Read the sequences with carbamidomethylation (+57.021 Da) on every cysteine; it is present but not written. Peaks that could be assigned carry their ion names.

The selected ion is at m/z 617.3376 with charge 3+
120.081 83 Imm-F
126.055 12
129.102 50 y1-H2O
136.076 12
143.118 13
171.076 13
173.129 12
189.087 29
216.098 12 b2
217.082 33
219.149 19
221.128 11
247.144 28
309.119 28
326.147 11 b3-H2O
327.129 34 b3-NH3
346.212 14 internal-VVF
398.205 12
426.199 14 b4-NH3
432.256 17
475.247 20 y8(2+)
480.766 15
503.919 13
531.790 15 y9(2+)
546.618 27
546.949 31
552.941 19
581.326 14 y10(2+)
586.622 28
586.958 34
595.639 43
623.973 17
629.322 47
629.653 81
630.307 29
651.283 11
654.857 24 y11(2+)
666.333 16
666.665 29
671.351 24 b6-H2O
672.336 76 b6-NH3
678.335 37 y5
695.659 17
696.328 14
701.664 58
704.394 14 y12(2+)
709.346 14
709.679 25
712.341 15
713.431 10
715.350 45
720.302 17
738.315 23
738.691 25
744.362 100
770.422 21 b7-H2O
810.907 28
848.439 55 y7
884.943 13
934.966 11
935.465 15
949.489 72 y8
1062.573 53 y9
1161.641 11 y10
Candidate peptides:
* QSQVVFVLTGICNTRK (99%)
Modifications: only the fixed ones; Precursor mass error: +1.6 ppm; Explained intensity: 37%; Cleavages seen: 8 of 15; Taxon: Trichoplusia ni; Measured neutral mass: 1848.991 Da; Residues the ladder does not order: Q1-S2, Q3-V4, G10-I11, C12-K16

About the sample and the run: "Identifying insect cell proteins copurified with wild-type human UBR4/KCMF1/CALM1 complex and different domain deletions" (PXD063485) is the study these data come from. Organism: Trichoplusia ni. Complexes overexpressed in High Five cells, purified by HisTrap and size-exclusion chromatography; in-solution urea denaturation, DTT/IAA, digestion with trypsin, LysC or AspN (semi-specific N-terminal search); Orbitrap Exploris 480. Proteolysis was carried out with trypsin. Setup: Orbitrap Exploris 480, HCD.